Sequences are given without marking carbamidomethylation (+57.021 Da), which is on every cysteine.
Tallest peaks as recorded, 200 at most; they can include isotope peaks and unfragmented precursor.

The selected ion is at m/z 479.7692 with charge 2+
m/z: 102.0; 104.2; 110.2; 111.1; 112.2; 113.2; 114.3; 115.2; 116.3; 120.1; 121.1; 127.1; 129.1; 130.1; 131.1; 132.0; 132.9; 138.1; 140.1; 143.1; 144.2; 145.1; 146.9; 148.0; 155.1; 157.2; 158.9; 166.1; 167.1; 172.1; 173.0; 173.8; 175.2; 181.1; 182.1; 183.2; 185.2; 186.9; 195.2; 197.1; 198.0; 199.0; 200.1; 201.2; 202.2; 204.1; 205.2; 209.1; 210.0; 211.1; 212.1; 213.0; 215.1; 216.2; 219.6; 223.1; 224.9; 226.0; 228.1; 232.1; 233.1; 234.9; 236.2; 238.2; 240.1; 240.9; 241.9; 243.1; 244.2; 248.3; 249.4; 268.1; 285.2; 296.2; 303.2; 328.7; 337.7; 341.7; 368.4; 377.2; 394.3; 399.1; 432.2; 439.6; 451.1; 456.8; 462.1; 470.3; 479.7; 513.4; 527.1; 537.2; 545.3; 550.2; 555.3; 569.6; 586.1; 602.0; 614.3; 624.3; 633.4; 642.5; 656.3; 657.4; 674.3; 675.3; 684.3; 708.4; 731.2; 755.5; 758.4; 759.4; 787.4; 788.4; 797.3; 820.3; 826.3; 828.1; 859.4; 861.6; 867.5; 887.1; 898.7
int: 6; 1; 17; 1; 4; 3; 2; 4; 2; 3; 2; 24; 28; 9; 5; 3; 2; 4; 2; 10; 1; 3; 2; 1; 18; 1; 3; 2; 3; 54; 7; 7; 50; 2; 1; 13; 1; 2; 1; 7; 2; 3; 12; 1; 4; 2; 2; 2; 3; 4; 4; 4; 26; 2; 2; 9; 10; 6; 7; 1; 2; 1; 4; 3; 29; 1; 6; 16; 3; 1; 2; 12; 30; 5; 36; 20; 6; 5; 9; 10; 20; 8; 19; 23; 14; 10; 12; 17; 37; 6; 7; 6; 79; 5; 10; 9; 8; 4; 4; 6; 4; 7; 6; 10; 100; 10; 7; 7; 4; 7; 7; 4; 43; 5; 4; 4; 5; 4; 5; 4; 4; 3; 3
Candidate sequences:
1. GNLELEKR: firm
Formula: C40H71N13O14; Precursor mass error: -0.5 ppm; Intensity explained: 41%; Bond coverage: 6 of 7; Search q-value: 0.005; Order not fixed by the main ion series: G1-N2
Fragment ions: 175.2 is y1 +R | 303.2 is y2 +K | 432.2 is y3 +E | 545.3 is y4 +L | 674.3 is y5 +E | 787.4 is y6 +L | 394.3 is y6(2+) | 172.1 is b2 +GN | 285.2 is b3 +L | 657.4 is y5-NH3 | 155.1 is b2-NH3 | 268.1 is b3-NH3 | 675.3 is y5 M+1 | 788.4 is y6 M+1

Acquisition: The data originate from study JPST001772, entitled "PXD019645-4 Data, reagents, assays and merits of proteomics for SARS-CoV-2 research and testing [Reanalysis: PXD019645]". Spectral libraries for DIA and PRM assays of viral proteins were also generated. Proteolysis: trypsin. The mass spectrometer was Orbitrap Fusion Lumos. The fragment scans are low resolution (about ±0.5 m/z).